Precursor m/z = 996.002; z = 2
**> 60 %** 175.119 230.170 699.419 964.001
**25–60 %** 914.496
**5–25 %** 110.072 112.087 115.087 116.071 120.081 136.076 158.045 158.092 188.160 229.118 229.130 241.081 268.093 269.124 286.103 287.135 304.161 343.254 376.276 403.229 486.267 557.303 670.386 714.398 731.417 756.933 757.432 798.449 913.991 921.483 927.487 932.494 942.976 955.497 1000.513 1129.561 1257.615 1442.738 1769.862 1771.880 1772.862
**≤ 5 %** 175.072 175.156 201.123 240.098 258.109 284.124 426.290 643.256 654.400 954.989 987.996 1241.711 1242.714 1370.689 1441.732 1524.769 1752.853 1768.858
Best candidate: [TMT6plex]-GQEDLK[Succinyl]EQLAM[Oxidation]VER
Confidence in the match: 0.90
Modified residues: a TMT 6/10/11-plex tag on the N-terminus, succinylation on K6 and oxidation on M11
Chemical formula: C80[13C]4H140N21[15N]O31S
Calculated mass: 1989.9880 Da
Cleavages seen: 8 of 13
Residues whose order the peaks leave open: G1-K6
Fragment matches: 112.087 imm(R-NH3), 158.092 y1-NH3, 175.119 y1, 230.170 intact tag, 287.135 y2-NH3, 304.161 y2, 403.229 y3, 486.267 y4-CH4SO, 557.303 y5-CH4SO, 670.386 y6-CH4SO, 798.449 y7-CH4SO, 927.487 y8-CH4SO, 964.001 parent-CH4SO^2+, 1000.513 b6, 1129.561 b7, 1257.615 b8, 1370.689 b9, 1441.732 b10, 1442.738 b10 M+1, 1524.769 b11-CH4SO

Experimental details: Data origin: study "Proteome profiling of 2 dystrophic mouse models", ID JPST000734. Source species: Mus musculus. Recorded for this sample: strain: C57BL/6 background; material: tibialis anterior muscle; health: mixed: healthy and Duchenne muscular dystrophy models; multiplexed genotypes: wild type, mdx, mdx52 (3 mice each); fraction: IEF fraction 08. For digestion, trypsin was used. MS2 spectra: HCD, acquired on Q Exactive.